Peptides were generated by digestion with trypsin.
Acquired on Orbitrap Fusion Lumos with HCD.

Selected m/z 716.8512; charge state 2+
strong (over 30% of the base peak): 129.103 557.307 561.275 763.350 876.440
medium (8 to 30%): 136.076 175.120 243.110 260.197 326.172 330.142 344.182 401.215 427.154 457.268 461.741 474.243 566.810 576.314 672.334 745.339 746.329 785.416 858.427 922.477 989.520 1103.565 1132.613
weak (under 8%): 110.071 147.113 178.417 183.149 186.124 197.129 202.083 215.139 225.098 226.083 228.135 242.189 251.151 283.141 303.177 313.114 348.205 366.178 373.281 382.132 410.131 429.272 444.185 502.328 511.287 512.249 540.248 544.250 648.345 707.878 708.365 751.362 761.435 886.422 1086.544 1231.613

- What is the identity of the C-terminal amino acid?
  Arginine (R)

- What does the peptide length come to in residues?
  Number of residues: 12.

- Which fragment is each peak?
  y1: 175.120
b2: 202.083
int. NL: 228.135
int. NQ: 243.110
y2: 303.177
b3-NH3: 313.114
b3: 330.142
b4-NH3: 427.154
b4: 444.185
y4: 474.243
b5-NH3: 540.248
y5-NH3: 544.250
y5: 561.275
y6-H2O: 745.339
y6-NH3: 746.329
y6: 763.350
y7-H2O: 858.427
y7: 876.440
y8: 989.520
y9-NH3: 1086.544
y9: 1103.565
y10: 1231.613

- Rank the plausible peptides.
  SNQNLLW(ox)SGNQR
ID confidence: 0.90

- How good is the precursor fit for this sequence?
  The m/z should be 716.8500 in theory, so the error is +1.6 ppm.

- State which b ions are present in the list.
  b2, b3 and b4.

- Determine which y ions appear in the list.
  y1, y2, y4, y5, y6, y7, y8, y9 and y10.

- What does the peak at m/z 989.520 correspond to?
  At m/z 989.520: y8, corresponding to the last 8 residues (LLWSGNQR), charge 1+.